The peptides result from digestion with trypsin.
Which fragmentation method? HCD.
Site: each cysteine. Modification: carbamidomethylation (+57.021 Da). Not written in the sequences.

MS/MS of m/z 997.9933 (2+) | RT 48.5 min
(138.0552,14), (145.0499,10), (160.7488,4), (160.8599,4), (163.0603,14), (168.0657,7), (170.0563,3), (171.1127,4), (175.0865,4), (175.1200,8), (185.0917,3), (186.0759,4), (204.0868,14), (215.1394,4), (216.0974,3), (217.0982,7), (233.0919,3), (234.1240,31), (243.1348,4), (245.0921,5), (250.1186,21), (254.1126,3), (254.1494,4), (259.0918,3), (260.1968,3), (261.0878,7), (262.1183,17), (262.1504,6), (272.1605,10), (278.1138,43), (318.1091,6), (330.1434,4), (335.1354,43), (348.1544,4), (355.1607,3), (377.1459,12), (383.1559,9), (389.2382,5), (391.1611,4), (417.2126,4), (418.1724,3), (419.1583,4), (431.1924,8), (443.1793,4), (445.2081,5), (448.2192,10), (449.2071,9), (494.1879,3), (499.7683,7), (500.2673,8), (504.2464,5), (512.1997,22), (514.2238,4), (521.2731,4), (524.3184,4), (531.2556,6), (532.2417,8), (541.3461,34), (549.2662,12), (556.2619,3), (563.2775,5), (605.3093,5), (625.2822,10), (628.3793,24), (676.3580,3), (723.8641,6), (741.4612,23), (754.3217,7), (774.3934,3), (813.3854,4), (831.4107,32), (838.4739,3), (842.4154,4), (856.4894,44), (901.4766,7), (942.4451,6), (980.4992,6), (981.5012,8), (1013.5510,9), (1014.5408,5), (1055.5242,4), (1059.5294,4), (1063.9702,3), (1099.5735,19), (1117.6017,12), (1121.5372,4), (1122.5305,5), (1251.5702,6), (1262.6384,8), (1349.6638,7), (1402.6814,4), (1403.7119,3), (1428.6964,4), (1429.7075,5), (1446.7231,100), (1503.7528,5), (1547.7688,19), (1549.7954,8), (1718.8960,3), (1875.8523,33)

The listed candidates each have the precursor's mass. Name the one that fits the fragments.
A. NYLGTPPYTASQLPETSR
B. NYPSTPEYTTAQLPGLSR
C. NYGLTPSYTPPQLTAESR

Answer: C

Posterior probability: 99%
Marked peaks:
* 175.1200 = y1 +R
* 262.1504 = y2 +S
* 563.2775 = y5 +TAE
* 676.3580 = y6 +L
* 901.4766 = y8 +PQ
* 499.7683 = y9²⁺ +P
* 1099.5735 = y10 +T
* 1262.6384 = y11 +Y
* 1349.6638 = y12 +S
* 1446.7231 = y13 +P
* 723.8641 = y13²⁺
* 1547.7688 = y14 +T
* 774.3934 = y14²⁺
* 278.1138 = b2 +NY
* 335.1354 = b3 +G
* 448.2192 = b4 +L
* 549.2662 = b5 +T
* 445.2081 = y4-NH3
* 981.5012 = y9-NH3
* 1429.7075 = y13-NH3
* 261.0878 = b2-NH3
* 318.1091 = b3-NH3
* 431.1924 = b4-NH3
* 531.2556 = b5-H2O
* 532.2417 = b5-NH3
* 250.1186 = a2
* 521.2731 = a5
* 254.1494 = int GLT-H2O
* 272.1605 = int GLT
* 330.1434 = int PSY-H2O
* 348.1544 = int PSY
* 500.2673 = y9²⁺ isotope